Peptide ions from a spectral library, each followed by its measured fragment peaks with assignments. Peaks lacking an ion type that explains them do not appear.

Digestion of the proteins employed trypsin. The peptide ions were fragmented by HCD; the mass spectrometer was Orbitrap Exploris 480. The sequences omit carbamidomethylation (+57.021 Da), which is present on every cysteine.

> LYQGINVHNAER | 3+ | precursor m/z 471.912
101.07	19	Imm-Q
110.07	15	Imm-H
136.08	100	Imm-Y
143.12	12	int(GI-CO)
171.11	5	int(GI)
175.12	21	y1
186.09	9	int(QG)
228.13	6	int(IN)
249.16	57	a2
277.15	10	b2
285.16	7	int(GIN)
292.13	9	int(YQ)
299.17	6	int(QGI)
313.65	12	y5++
349.15	5	int(YQG)
363.19	5	y6++
375.20	7	y3
420.21	12	y7++
476.75	6	y8++
489.24	23	y4
505.26	26	y9++
560.29	32	y10-H2O++
560.78	56	y10-NH3++
569.29	7	y10++
626.30	45	y5
650.82	8	y11++
725.37	13	y6
839.41	30	y7
952.50	5	y8
1009.52	17	y9
Conf.: 99%

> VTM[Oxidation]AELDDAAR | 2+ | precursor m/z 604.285
102.05	5	Imm-E
173.13	24	a2
175.12	17	y1
183.11	6	b2-H2O
201.12	19	b2
317.19	15	y3
320.13	8	int(TM[Oxidation]A)
330.15	12	b3-H2O
348.12	8	int(M[Oxidation]AE)
348.16	8	b3
432.22	17	y4
449.17	6	int(TM[Oxidation]AE)
472.23	16	y9-CH4SO++
504.23	12	y9++
522.75	9	y10-CH4SO++
547.25	29	y5
548.24	5	b5
554.75	16	y10++
572.29	11	parent-CH4SO++
660.33	51	y6
771.37	5	y7-H2O
789.38	55	y7
860.41	100	y8
943.45	21	y9-CH4SO
1007.45	25	y9
Conf.: 99%

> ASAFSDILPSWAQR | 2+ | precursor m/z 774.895
101.07	3	Imm-Q
120.08	39	Imm-F
141.07	3	b2-H2O
159.08	4	b2
159.09	3	Imm-W
175.12	8	y1
191.12	4	int(AF-CO)
212.10	21	b3-H2O
219.11	3	int(AF)
227.18	3	int(IL)
230.11	7	b3
306.14	3	int(SAF)
349.19	7	a4
350.13	4	int(FSD)
374.21	4	y3
377.18	4	b4
421.17	3	int(AFSD)
561.23	4	b6-H2O
579.24	7	b6
647.32	4	y5
674.32	5	b7-H2O
692.32	6	b7
727.35	3	y6-NH3
744.38	100	y6
857.46	41	y7
970.55	16	y8
1085.57	17	y9
1172.61	34	y10
1319.68	6	y11
Conf.: 99%

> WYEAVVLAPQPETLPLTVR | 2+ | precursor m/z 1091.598
136.08	4	Imm-Y
159.09	5	Imm-W
175.12	5	y1
322.15	4	a2
350.15	4	b2
364.15	5	int(YEA)
463.22	4	int(YEAV)
479.19	8	b3
550.23	11	b4
585.37	6	y5
649.30	11	b5
748.37	6	b6
932.49	4	b8
1025.60	10	y9
1250.71	100	y11
1321.75	33	y12
1434.83	25	y13
1533.90	15	y14
Conf.: 99%

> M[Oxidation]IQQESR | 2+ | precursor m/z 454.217
101.07	12	Imm-Q
102.06	7	Imm-E
175.12	20	y1
197.13	12	b2-CH4SO
233.13	89	a2
261.13	13	b2
262.15	22	y2
325.19	5	b3-CH4SO
372.16	7	b3-NH3
389.19	6	b3
391.19	15	y3
501.24	6	y4-H2O
502.23	13	y4-NH3
519.25	38	y4
629.30	15	y5-H2O
630.28	25	y5-NH3
647.31	100	y5
760.40	16	y6
Conf.: 99%

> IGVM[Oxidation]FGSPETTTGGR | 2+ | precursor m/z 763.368
120.08	4	Imm-F
129.10	4	int(GV-CO)
157.10	3	int(GV)
171.11	10	b2
175.12	5	y1
247.11	9	int(VM[Oxidation])
267.12	11	int(M[Oxidation]F-CO)
270.18	21	b3
289.16	7	y3
295.11	12	int(M[Oxidation]F)
304.13	22	int(GVM[Oxidation])
352.13	4	int(M[Oxidation]FG)
353.22	4	b4-CH4SO
390.21	6	y4
409.70	3	y8++
417.22	28	b4
439.17	6	int(M[Oxidation]FGS)
451.20	5	int(GVM[Oxidation]F)
491.26	6	y5
500.29	4	b5-CH4SO
536.29	8	a5
557.31	4	b6-CH4SO
564.29	4	b5
592.30	12	y6
596.78	6	y12-CH4SO++
619.78	9	y12-H2O++
628.78	10	y12++
644.34	5	b7-CH4SO
690.33	4	b7-H2O
708.34	3	b7
721.35	4	y7
731.37	20	parent-CH4SO++
754.36	6	parent-H2O++
818.40	100	y8
905.43	33	y9
944.44	5	y10-H2O
962.45	94	y10
1091.51	4	y11-H2O
1109.52	85	y11
1192.56	9	y12-CH4SO
1256.56	14	y12
1412.65	3	y14
Conf.: 99%